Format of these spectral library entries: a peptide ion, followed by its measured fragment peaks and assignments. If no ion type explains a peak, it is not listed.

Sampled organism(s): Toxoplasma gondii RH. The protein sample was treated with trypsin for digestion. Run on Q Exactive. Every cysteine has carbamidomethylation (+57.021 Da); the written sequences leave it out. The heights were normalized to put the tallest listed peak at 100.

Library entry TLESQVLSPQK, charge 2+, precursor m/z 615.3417
m_z=101.071, i=10, ann=imm. Q; m_z=102.055, i=2, ann=imm. E; m_z=129.102, i=6, ann=y1-H2O; m_z=130.086, i=2, ann=y1-NH3; m_z=147.113, i=4, ann=y1; m_z=187.144, i=100, ann=a2; m_z=189.088, i=1, ann=int(ES-CO); m_z=197.127, i=5, ann=b2-H2O
m_z=199.071, i=2, ann=int(ES-H2O); m_z=215.139, i=40, ann=b2; m_z=216.098, i=4, ann=int(SQ); m_z=217.081, i=2, ann=int(ES); m_z=226.118, i=8, ann=int(PQ); m_z=243.134, i=3, ann=int(LE); m_z=257.161, i=2, ann=y2-H2O; m_z=258.145, i=3, ann=y2-NH3
m_z=275.171, i=3, ann=y2; m_z=315.167, i=2, ann=int(SQV); m_z=326.172, i=2, ann=b3-H2O; m_z=327.130, i=5, ann=int(ESQ-H2O); m_z=344.182, i=7, ann=b3; m_z=345.140, i=3, ann=int(ESQ); m_z=354.213, i=2, ann=y3-H2O; m_z=372.224, i=38, ann=y3
m_z=413.206, i=2, ann=b4-H2O; m_z=431.215, i=1, ann=b4; m_z=441.245, i=3, ann=y4-H2O; m_z=444.210, i=2, ann=int(ESQV); m_z=459.256, i=32, ann=y4; m_z=541.264, i=2, ann=b5-H2O; m_z=572.340, i=18, ann=y5; m_z=640.332, i=2, ann=b6-H2O
m_z=658.344, i=2, ann=b6; m_z=671.407, i=13, ann=y6; m_z=782.444, i=3, ann=y7-NH3; m_z=799.470, i=7, ann=y7; m_z=886.498, i=25, ann=y8; m_z=1015.541, i=40, ann=y9
P(correct): 99%

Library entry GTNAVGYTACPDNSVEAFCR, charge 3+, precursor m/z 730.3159
m_z=120.081, i=3, ann=imm. F; m_z=133.043, i=45, ann=imm. C(cam); m_z=136.075, i=8, ann=imm. Y; m_z=141.066, i=7, ann=b2-H2O; m_z=158.092, i=6, ann=y1-NH3; m_z=159.076, i=4, ann=b2; m_z=173.092, i=4, ann=int(TA); m_z=175.119, i=14, ann=y1
m_z=185.092, i=5, ann=int(PD-CO); m_z=186.087, i=7, ann=int(NA); m_z=193.097, i=4, ann=int(GY-CO); m_z=201.123, i=4, ann=int(VE-CO); m_z=213.087, i=13, ann=int(PD); m_z=221.092, i=3, ann=int(GY); m_z=229.118, i=4, ann=int(VE); m_z=232.075, i=7, ann=int(AC)
m_z=255.109, i=12, ann=b3-H2O; m_z=273.119, i=20, ann=b3; m_z=285.156, i=6, ann=int(NAV); m_z=304.129, i=10, ann=int(GYT-H2O); m_z=316.162, i=15, ann=a4; m_z=318.123, i=4, ann=y2-NH3; m_z=322.139, i=9, ann=int(GYT); m_z=326.147, i=5, ann=b4-H2O
m_z=327.130, i=19, ann=b4-NH3; m_z=333.122, i=9, ann=int(TAC); m_z=335.149, i=15, ann=y2; m_z=344.156, i=52, ann=b4; m_z=373.116, i=6, ann=int(CPD); m_z=393.175, i=8, ann=int(GYTA); m_z=414.161, i=9, ann=int(PDNS); m_z=415.230, i=11, ann=a5
m_z=425.213, i=9, ann=b5-H2O; m_z=426.197, i=12, ann=b5-NH3; m_z=443.225, i=19, ann=b5; m_z=482.219, i=27, ann=y3; m_z=487.161, i=4, ann=int(CPDN); m_z=553.259, i=47, ann=y4; m_z=588.763, i=6, ann=y10-H2O++; m_z=589.254, i=13, ann=y10-NH3++
m_z=597.764, i=33, ann=y10++; m_z=645.301, i=8, ann=b7-H2O; m_z=646.288, i=9, ann=b7-NH3; m_z=663.307, i=10, ann=b7; m_z=668.776, i=5, ann=y11-H2O++; m_z=669.270, i=13, ann=y11-NH3++; m_z=677.778, i=23, ann=y11++; m_z=682.297, i=100, ann=y5
m_z=746.340, i=3, ann=b8-H2O; m_z=781.365, i=33, ann=y6; m_z=817.384, i=6, ann=b9-H2O; m_z=868.395, i=25, ann=y7; m_z=965.414, i=4, ann=y8-NH3; m_z=977.410, i=5, ann=b10-H2O; m_z=978.402, i=5, ann=b10-NH3; m_z=982.441, i=21, ann=y8
m_z=995.417, i=4, ann=b10; m_z=1080.438, i=4, ann=y9-NH3; m_z=1097.466, i=10, ann=y9; m_z=1176.510, i=8, ann=y10-H2O; m_z=1177.499, i=15, ann=y10-NH3; m_z=1194.521, i=70, ann=y10; m_z=1354.557, i=9, ann=y11
P(correct): 99%